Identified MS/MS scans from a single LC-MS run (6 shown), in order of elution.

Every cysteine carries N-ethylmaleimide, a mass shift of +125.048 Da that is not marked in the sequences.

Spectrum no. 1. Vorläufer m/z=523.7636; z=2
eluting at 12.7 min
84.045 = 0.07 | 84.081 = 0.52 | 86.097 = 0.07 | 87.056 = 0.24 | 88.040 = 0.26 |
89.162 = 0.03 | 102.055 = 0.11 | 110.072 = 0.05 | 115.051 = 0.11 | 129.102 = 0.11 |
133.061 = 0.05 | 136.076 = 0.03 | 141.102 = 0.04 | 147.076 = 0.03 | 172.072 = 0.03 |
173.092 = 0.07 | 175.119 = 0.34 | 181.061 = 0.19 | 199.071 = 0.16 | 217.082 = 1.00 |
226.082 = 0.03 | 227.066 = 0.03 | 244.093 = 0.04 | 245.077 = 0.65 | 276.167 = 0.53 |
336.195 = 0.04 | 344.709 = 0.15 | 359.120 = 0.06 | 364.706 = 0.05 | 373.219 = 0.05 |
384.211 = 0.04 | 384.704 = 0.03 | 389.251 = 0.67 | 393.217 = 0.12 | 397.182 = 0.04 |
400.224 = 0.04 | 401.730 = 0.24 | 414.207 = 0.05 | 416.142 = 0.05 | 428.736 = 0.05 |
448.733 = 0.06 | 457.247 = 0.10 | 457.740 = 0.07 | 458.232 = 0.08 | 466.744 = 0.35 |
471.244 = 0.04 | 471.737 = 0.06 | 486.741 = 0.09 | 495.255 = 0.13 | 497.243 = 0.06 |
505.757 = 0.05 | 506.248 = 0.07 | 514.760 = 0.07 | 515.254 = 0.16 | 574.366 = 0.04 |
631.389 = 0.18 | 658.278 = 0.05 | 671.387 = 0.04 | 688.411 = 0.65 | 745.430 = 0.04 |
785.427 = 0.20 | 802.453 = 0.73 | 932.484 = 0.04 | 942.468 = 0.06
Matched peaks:
y1 175.119
y2 276.167
y3 389.251
y4 631.389
y5 688.411
y5 2+ 344.709
y6 802.453
y6 2+ 401.730
b2 245.077
b3 359.120
b4 416.142
b5 658.278
y5-NH3 671.387
y5-NH3 2+ 336.195
y6-NH3 785.427
y6-NH3 2+ 393.217
y7-H2O 2+ 457.247
y7-NH3 2+ 457.740
b2-H2O 227.066
a1 88.040
a2 217.082
precursor-H2O 2+ 514.760
precursor-NH3 2+ 515.254
internal NG 172.072
internal EN-H2O 226.082
internal EN 244.093
internal NGK(+114.04) 414.207
Imm-E-H2O 84.045
Imm-L/I 86.097
Imm-N 87.056
Imm-E 102.055
Suggested sequence: DENGK(+114.04)ITR, near certain
Mass error: -2.5 ppm
Intensity explained: 71%
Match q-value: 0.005
Termini: one end was not made by the enzyme

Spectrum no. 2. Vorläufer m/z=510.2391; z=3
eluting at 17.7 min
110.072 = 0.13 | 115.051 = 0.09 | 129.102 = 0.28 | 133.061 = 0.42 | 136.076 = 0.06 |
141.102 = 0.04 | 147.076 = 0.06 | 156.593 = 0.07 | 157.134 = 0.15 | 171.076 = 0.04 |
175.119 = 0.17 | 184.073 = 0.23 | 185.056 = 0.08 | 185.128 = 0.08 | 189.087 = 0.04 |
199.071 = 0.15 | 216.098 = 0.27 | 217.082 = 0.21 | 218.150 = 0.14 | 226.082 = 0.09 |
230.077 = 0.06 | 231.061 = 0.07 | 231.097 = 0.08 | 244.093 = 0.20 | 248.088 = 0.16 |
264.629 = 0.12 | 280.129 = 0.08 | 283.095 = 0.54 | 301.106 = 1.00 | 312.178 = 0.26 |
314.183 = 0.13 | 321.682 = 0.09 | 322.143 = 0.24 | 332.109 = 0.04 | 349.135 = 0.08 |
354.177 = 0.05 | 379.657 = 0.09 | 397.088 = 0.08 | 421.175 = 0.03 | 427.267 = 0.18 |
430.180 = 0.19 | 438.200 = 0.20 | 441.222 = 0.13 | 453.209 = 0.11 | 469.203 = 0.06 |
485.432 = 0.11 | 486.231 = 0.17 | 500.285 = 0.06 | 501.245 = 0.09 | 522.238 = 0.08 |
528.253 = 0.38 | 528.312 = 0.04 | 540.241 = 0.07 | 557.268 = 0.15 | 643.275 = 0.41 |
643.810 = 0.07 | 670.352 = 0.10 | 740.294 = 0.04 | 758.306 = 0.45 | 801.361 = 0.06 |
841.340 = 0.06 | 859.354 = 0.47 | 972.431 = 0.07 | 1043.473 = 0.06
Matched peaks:
y1 175.119
y2 312.178
y2 2+ 156.593
y3 441.222
y4 528.253
y4 2+ 264.629
y5 643.275
y5 2+ 322.143
y6 758.306
y6 2+ 379.657
y7 859.354
y7 2+ 430.180
y8 972.431
y9 1043.473
y9 2+ 522.238
b2 244.093
b3 486.231
b4 557.268
b5 670.352
y6-H2O 740.294
y7-H2O 841.340
y7-H2O 2+ 421.175
b2-H2O 226.082
b3-NH3 469.203
b4-NH3 540.241
a2 216.098
internal AI-CO 157.134
internal AI 185.128
internal TD-CO 189.087
internal TD-H2O 199.071
internal TD 217.082
internal DN(+0.98) 231.061
internal K(+114.04)A 314.183
internal TDN(+0.98) 332.109
internal K(+114.04)AI 427.267
internal K(+114.04)AIT 528.312
Imm-H 110.072
Suggested sequence: NEK(+114.04)AITDN(+0.98)SEHR, very likely
Mass error: +2.7 ppm
Intensity explained: 56%

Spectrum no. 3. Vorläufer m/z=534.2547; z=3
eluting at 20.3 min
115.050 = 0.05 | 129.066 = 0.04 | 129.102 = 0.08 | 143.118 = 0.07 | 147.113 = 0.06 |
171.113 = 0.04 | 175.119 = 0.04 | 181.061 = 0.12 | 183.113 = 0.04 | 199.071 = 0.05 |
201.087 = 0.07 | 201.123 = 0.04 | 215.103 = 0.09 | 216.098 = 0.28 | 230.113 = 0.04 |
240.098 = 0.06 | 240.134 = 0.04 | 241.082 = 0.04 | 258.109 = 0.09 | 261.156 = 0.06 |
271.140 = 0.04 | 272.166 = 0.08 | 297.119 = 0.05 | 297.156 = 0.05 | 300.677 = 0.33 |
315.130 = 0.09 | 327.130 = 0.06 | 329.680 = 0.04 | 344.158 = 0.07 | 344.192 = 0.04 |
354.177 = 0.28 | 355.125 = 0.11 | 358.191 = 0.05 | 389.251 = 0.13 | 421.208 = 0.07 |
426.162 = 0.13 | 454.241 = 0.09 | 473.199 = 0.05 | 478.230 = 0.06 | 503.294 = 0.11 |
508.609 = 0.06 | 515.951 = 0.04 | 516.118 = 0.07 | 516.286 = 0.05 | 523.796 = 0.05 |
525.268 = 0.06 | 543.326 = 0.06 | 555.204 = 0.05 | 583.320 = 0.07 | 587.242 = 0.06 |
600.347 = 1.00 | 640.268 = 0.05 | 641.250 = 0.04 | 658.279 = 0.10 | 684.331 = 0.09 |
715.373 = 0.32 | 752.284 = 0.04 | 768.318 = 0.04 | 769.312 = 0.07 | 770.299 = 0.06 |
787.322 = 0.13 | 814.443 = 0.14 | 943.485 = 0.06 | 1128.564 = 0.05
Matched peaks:
y1 147.113
y2 389.251
y3 503.294
y4 600.347
y4 2+ 300.677
y5 715.373
y5 2+ 358.191
y6 814.443
y7 943.485
y10 1128.564
b2 216.098
b3 344.158
b4 473.199
b6 587.242
b7 658.279
b8 787.322
y1-H2O 129.102
y4-NH3 583.320
y12-H2O 2+ 684.331
b2-NH3 199.071
b3-NH3 327.130
b7-H2O 640.268
b7-NH3 641.250
b8-H2O 769.312
b8-NH3 770.299
internal GG 115.050
internal GA 129.066
internal AE 201.087
internal VD 215.103
internal QE-CO 230.113
internal QE-H2O 240.098
internal QE 258.109
internal QEG-H2O 297.119
internal QEG 315.130
internal PNK(+114.04) 454.241
Suggested sequence: SQQEGGAEVDPNK(+114.04)K, near certain
Mass error: -4.1 ppm
Intensity explained: 69%
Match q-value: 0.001
Termini: one end was not made by the enzyme

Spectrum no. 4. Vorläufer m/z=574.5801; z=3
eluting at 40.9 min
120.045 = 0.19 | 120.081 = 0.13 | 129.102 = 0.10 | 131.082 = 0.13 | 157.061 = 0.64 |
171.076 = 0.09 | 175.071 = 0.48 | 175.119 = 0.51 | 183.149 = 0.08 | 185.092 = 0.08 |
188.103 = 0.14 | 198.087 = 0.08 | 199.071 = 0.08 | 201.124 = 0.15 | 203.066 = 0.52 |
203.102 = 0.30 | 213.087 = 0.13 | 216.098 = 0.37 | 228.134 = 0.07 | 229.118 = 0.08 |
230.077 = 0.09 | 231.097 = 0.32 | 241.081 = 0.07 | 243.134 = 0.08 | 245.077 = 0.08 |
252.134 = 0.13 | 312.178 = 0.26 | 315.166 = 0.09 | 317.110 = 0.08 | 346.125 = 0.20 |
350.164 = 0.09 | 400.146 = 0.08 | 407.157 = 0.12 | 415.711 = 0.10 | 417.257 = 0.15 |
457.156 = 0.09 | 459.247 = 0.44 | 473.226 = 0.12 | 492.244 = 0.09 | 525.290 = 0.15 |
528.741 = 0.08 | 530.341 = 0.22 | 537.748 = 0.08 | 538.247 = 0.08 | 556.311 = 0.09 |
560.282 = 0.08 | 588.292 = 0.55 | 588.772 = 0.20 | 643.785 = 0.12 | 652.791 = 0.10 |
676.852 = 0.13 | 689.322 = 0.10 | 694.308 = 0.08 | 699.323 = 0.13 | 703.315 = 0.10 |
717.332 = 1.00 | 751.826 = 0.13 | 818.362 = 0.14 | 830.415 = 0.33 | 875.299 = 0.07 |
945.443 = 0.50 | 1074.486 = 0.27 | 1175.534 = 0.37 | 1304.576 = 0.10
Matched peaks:
y1 175.119
y2 312.178
y3 459.247
y4 588.292
y5 717.332
y6 830.415
y6 2+ 415.711
y7 945.443
y7 2+ 473.226
y8 1074.486
y8 2+ 537.748
y9 1175.534
y10 1304.576
y10 2+ 652.791
y11 2+ 703.315
b2 203.066
b3 317.110
y5-H2O 699.323
y5-H2O 2+ 350.164
y8-H2O 2+ 528.741
y10-H2O 2+ 643.785
y11-H2O 2+ 694.308
y12-NH3 2+ 751.826
b4-H2O 400.146
b8-NH3 875.299
a2 175.071
internal NT-CO 188.103
internal NT-H2O 198.087
internal DI-CO 201.124
internal TE-CO 203.102
internal TE-H2O 213.087
internal NT 216.098
internal DI 229.118
internal DN 230.077
internal TE 231.097
internal IE 243.134
internal ED 245.077
internal TED 346.125
Imm-F 120.081
y8 2+ 13C 538.247
Suggested sequence: SDNTETEDIEEFHR, near certain
Mass error: +0.5 ppm
Intensity explained: 73%
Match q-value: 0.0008
Termini: one end was not made by the enzyme

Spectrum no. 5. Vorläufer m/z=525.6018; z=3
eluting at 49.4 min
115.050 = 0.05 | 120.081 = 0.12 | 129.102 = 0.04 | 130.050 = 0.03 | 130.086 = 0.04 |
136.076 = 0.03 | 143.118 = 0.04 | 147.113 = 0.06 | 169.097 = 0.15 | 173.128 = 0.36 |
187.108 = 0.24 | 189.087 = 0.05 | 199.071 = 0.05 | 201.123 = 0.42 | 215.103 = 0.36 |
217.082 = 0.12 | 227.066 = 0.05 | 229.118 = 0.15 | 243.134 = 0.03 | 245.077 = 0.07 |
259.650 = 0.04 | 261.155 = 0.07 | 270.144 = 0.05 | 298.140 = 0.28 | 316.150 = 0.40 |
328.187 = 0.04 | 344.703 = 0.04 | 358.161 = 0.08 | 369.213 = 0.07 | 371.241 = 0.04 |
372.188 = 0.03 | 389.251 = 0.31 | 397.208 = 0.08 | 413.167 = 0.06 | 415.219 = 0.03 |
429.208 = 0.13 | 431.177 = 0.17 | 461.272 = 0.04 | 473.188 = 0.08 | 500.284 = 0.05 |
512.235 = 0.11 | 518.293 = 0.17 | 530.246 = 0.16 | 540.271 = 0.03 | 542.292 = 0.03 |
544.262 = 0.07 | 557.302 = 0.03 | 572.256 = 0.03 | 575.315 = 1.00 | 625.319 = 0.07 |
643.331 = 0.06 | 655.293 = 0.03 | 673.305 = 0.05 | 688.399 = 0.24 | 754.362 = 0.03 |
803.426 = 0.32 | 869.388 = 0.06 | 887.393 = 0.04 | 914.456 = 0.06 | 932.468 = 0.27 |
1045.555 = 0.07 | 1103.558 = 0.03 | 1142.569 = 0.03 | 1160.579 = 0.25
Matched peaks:
y1 147.113
y2 389.251
y3 518.293
y3 2+ 259.650
y4 575.315
y5 688.399
y5 2+ 344.703
y6 803.426
y7 932.468
y8 1045.555
y9 1160.579
b2 215.103
b3 316.150
b4 415.219
b5 530.246
b6 643.331
b8 887.393
y1-H2O 129.102
y1-NH3 130.086
y2-H2O 371.241
y3-H2O 500.284
y4-H2O 557.302
y7-H2O 914.456
y9-H2O 1142.569
b3-H2O 298.140
b4-H2O 397.208
b5-H2O 512.235
b6-H2O 625.319
b7-H2O 754.362
b8-H2O 869.388
a2 187.108
internal TV-CO 173.128
internal DT-CO 189.087
internal DT-H2O 199.071
internal TV 201.123
internal DT 217.082
internal ED-H2O 227.066
internal DI 229.118
internal IE 243.134
internal ED 245.077
internal VDI 328.187
internal DIE 358.161
internal EK(+114.04) 372.188
internal GEK(+114.04) 429.208
internal DTVD 431.177
internal DIED 473.188
internal IGEK(+114.04) 542.292
Suggested sequence: VDTVDIEDIGEK(+114.04)K, near certain
Mass error: +0.0 ppm
Intensity explained: 88%
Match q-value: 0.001
Termini: one end was not made by the enzyme

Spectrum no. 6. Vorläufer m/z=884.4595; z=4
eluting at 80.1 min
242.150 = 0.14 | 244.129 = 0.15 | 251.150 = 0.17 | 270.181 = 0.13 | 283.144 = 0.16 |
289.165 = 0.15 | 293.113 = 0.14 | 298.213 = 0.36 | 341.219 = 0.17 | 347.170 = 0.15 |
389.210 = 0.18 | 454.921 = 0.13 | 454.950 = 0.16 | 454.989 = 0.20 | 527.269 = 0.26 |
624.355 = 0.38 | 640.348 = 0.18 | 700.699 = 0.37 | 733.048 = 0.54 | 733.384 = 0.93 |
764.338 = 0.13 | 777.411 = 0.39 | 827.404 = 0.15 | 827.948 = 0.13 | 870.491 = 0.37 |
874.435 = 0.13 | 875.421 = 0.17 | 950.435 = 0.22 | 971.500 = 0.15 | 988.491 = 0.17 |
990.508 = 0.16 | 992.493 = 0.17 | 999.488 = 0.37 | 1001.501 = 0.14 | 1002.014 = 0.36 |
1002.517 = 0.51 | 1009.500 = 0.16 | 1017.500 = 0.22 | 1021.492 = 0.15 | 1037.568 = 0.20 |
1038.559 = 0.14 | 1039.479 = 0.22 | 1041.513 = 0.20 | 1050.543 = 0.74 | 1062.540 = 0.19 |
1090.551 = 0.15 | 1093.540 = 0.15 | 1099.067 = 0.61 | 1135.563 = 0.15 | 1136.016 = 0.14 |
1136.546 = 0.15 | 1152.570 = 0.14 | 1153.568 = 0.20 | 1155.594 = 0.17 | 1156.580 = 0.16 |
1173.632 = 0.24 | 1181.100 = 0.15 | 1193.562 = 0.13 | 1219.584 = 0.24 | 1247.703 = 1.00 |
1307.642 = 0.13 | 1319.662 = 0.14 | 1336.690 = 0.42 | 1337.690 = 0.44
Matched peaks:
y5 527.269
y6 640.348
y7 777.411
y7 2+ 389.210
y9 1037.568
y11 1247.703
y11 2+ 624.355
y18 2+ 1002.014
y19 2+ 1050.543
y19 3+ 700.699
y20 2+ 1099.067
y20 3+ 733.048
b3 298.213
b11 1173.632
b12 1336.690
y20-NH3 2+ 1090.551
b12-NH3 1319.662
b19-H2O 2+ 1041.513
internal IH 251.150
y20 3+ 13C 733.384
y18 2+ 13C 1002.517
b12 13C 1337.690
Suggested sequence: ALLFDNNTGKVYPPPNGWDSVPIFIHLAHGSR as its M+2 isotope, very likely
Intensity explained: 55%
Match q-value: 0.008

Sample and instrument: organism=Caenorhabditis elegans. Conditions of this sample: material: whole worms; genotype: wild type; time: day 5 of adulthood; extract: diGly (K-ε-GG) peptide enrichment; treatment: rpn-6 RNAi. Digested with trypsin. The peptide ions were fragmented by HCD; the mass spectrometer was Q Exactive HF.